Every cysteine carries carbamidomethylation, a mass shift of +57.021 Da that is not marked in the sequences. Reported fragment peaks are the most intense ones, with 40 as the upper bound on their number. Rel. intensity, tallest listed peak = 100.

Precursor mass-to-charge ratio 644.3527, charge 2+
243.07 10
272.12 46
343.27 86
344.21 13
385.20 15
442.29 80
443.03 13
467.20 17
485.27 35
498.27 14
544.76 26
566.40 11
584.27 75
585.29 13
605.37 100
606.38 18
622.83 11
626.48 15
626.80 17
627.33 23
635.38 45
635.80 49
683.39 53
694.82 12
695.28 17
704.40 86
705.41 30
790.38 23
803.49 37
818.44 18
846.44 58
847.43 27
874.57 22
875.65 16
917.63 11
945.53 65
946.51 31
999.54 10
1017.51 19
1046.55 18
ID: EAAAAAVVYVPAR (99%)
Mods: none
Elemental formula: C58H94N16O17
Calculated mass: 1286.6983 Da
Share of listed intensity explained: 76%
Backbone bonds with an ion: 8 of 12
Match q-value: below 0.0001
Protein: Cell division cycle 5-like protein (AB1Y20_020707, A0AB34K070)
Position in protein: 643-655
Protein's organism: Prymnesium parvum
Measured neutral mass: 1286.691 Da
Identified fragments:
243.07 10 ?
272.12 46 b3+
343.27 86 y3+
344.21 13 ?
385.20 15 ?
442.29 80 y4+
443.03 13 ?
467.20 17 b6-H2O+
485.27 35 b6+
498.27 14 ?
544.76 26 ?
566.40 11 b7-H2O+
584.27 75 b7+
585.29 13 b7+ isotope
605.37 100 y5+
606.38 18 y5+ isotope
622.83 11 ?
626.48 15 ?
626.80 17 ?
627.33 23 ?
635.38 45 ?
635.80 49 p-H2O++
683.39 53 b8+
694.82 12 ?
695.28 17 ?
704.40 86 y6+
705.41 30 y6+ isotope
790.38 23 ?
803.49 37 y7+
818.44 18 a9+
846.44 58 b9+
847.43 27 b9+ isotope
874.57 22 y8+
875.65 16 y8+ isotope
917.63 11 ?
945.53 65 y9+
946.51 31 y9+ isotope
999.54 10 y10-NH3+
1017.51 19 ?
1046.55 18 ?

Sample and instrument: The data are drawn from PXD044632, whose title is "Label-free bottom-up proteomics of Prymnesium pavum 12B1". Organism(s): Prymnesium parvum. Sample conditions: strain: 12B1; material: lyophilized cell pellet; extract: tryptic peptides (urea/SDS lysate). Digestion protease: trypsin. Which instrument and fragmentation? Orbitrap Fusion and CID. Fragments were measured at unit resolution, so match them within 0.5 m/z.